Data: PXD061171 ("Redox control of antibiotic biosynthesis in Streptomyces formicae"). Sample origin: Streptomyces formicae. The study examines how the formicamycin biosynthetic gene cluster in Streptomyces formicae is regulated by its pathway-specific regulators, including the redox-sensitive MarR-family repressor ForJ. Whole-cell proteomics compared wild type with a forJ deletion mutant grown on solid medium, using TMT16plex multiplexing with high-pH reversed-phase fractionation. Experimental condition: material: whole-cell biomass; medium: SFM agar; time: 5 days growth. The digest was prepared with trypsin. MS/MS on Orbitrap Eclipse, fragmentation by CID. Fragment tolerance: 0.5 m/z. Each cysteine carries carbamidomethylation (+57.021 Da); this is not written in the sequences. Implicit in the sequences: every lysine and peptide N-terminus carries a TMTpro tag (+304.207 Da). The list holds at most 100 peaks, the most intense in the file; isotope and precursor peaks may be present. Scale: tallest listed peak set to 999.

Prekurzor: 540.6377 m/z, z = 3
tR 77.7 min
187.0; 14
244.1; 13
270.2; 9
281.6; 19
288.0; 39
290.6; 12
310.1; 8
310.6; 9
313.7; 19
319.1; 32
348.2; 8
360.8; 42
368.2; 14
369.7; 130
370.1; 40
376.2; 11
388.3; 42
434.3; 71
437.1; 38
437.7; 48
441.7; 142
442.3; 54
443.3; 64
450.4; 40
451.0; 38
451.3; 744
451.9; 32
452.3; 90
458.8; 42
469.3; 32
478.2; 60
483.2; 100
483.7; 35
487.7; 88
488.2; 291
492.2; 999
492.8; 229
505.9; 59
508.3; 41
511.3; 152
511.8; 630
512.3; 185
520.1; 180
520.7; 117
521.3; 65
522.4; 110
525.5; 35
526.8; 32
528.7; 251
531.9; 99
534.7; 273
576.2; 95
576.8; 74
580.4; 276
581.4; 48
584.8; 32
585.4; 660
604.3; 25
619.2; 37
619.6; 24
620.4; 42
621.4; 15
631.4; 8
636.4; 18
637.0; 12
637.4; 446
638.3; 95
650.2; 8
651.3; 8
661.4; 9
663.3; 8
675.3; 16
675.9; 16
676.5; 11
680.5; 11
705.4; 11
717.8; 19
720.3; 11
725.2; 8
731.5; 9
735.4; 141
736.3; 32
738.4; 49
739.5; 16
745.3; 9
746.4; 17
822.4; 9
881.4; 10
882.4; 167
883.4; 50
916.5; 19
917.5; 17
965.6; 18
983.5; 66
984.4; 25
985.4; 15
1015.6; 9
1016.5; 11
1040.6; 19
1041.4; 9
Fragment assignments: 451.3 is y1; 580.4 is y2; 637.4 is y3; 738.4 is y4; 369.7 is y4²⁺; 443.3 is y5²⁺; 735.4 is b4; 882.4 is b5; 441.7 is b5²⁺; 983.5 is b6; 492.2 is b6²⁺; 520.7 is b7²⁺; 585.4 is b8²⁺; 483.2 is b6-H2O²⁺; 511.8 is b7-H2O²⁺; 576.2 is b8-H2O²⁺; 534.7 is p-H2O³⁺; 581.4 is y2+i; 638.3 is y3+i; 736.3 is b4+i; 739.5 is y4+i; 883.4 is b5+i; 984.4 is b6+i
Putative peptide: AMLDFTGEK
Certainty: confident
PTMs: only the fixed ones; Molecular formula: C60[13C]14H120N12[15N]4O21S; Theoretical neutral mass: 1618.8886 Da; Error: +1.7 ppm; Share of listed intensity explained: 62%; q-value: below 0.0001; From protein: Arginine--tRNA ligase (argS, A0A291QCZ5); Measured neutral mass: 1618.891 Da; Order not shown by the fragments: A1-D4